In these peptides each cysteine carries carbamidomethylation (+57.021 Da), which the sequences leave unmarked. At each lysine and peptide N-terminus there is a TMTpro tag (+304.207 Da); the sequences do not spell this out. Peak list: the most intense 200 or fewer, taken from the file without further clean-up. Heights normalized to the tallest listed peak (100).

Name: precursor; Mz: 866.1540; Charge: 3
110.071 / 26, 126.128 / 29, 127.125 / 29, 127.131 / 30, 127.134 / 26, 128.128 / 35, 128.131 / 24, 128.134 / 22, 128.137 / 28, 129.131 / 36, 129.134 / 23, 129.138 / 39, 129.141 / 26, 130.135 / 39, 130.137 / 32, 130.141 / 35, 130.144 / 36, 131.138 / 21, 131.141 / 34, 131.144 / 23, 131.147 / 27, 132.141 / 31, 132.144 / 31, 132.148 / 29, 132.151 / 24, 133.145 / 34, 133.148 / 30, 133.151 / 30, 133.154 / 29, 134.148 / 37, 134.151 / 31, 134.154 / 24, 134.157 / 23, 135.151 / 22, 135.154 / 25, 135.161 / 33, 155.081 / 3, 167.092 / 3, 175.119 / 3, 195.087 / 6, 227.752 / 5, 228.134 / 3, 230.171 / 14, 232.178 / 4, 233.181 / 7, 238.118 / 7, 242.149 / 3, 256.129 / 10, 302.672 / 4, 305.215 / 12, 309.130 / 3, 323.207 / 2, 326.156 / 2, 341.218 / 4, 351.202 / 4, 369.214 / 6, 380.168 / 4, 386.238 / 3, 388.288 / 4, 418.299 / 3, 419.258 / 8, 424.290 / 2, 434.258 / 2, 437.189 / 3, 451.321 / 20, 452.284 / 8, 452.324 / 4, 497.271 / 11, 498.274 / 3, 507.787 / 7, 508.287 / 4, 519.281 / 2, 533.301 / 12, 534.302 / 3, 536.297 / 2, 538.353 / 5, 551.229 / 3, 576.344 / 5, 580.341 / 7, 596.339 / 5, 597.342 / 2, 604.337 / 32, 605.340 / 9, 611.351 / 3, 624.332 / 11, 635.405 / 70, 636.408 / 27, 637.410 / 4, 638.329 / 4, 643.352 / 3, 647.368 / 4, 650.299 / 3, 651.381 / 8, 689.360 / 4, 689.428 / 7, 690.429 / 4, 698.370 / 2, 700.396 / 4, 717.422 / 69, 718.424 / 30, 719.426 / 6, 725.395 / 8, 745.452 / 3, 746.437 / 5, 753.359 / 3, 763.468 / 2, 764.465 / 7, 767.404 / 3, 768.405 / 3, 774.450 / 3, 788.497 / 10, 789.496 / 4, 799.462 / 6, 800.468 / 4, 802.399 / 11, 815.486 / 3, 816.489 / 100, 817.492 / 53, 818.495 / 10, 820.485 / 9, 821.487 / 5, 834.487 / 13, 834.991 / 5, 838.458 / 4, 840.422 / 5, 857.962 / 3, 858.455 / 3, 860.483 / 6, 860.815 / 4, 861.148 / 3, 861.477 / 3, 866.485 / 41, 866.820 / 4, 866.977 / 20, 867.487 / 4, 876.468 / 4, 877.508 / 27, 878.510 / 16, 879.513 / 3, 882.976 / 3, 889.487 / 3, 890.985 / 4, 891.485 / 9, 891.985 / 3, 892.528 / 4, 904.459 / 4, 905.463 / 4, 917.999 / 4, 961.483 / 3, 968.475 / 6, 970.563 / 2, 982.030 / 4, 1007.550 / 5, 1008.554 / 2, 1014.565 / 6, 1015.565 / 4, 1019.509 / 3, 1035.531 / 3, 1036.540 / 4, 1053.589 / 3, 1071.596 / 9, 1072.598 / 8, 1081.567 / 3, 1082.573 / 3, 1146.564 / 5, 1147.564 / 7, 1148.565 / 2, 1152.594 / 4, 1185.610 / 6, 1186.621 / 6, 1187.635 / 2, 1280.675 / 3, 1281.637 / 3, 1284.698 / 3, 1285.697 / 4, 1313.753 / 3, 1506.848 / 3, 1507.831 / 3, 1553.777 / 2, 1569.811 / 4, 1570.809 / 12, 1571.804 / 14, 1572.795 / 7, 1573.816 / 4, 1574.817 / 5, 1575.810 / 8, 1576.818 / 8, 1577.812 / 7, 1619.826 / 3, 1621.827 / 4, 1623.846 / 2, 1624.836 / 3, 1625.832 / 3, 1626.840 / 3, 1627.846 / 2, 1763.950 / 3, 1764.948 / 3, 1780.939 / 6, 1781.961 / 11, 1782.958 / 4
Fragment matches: 451.321 y1+ +K, 538.353 y2+ +S, 635.405 y3+ +P, 763.468 y4+ +Q, 820.485 y5+ +G, 877.508 y6+ +G, 1014.565 y7+ +H, 507.787 y7++, 536.297 y8++ +G, 1284.698 y10+ +VN, 890.985 y15++, 419.258 b1+ +N, 533.301 b2+ +N, 604.337 b3+ +A, 717.422 b4+ +L, 816.489 b5+ +V, 970.563 b7+ +PG, 860.483 b14++, 745.452 y4-H2O+, 746.437 y4-NH3+, 698.370 y11-NH3++, 1763.950 y15-NH3+, 700.396 b4-NH3+, 799.462 b5-NH3+, 576.344 a3+, 689.428 a4+, 788.497 a5+, 155.081 PG internal, 167.092 GH-CO internal, 195.087 GH internal, 228.134 QV internal, 238.118 PGT-H2O internal, 242.149 IQ internal, 256.129 PGT internal, 309.130 NGH internal, 341.218 IQV internal, 369.214 PGTI internal, 380.168 HGGQ internal, 497.271 PGTIQ internal, 596.339 PGTIQV internal, 110.071 imm. H, 305.215 cleaved tag, 126.128 tag reporter, 127.125 tag reporter, 127.131 tag reporter, 127.134 tag reporter, 128.128 tag reporter, 128.131 tag reporter, 128.134 tag reporter, 128.137 tag reporter, 129.131 tag reporter, 129.134 tag reporter, 129.138 tag reporter, 129.141 tag reporter, 130.135 tag reporter, 130.137 tag reporter, 130.141 tag reporter, 130.144 tag reporter, 131.138 tag reporter, 131.141 tag reporter, 131.144 tag reporter, 131.147 tag reporter, 132.141 tag reporter, 132.144 tag reporter, 132.148 tag reporter, 132.151 tag reporter, 133.145 tag reporter, 133.148 tag reporter, 133.151 tag reporter, 133.154 tag reporter, 134.148 tag reporter, 134.151 tag reporter, 134.154 tag reporter, 134.157 tag reporter, 135.151 tag reporter, 135.154 tag reporter, 135.161 tag reporter, 452.324 y1+ isotope, 498.274 PGTIQ internal isotope, 508.287 y7++ isotope, 534.302 b2+ isotope, 597.342 PGTIQV internal isotope, 605.340 b3+ isotope, 636.408 y3+ isotope, 637.410 y3+ 2nd isotope, 690.429 a4+ isotope, 718.424 b4+ isotope, 719.426 b4+ 2nd isotope, 789.496 a5+ isotope, 800.468 b5-NH3+ isotope, 817.492 b5+ isotope, 818.495 b5+ 2nd isotope, 821.487 y5+ isotope, 878.510 y6+ isotope, 879.513 y6+ 2nd isotope, 1015.565 y7+ isotope, 1285.697 y10+ isotope, 1764.948 y15-NH3+ isotope
Peptide candidates: {"NNALVPGTIQVNGHGGQPSK": "99%"}
Chemical formula: C100[13C]14H188N30[15N]4O34 | Calculated mass: 2595.4378 Da | Mass error: +0.9 ppm | Matched intensity: 77% | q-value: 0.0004 | Measured neutral mass: 2595.440 Da | Order not fixed by the main ion series: P6-G7, T8-Q10, V11-N12

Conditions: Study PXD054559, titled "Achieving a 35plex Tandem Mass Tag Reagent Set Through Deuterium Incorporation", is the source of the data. Sample organism: Homo sapiens. Sample conditions: material: cells. Proteolysis was carried out with trypsin. The data were collected using HCD fragmentation.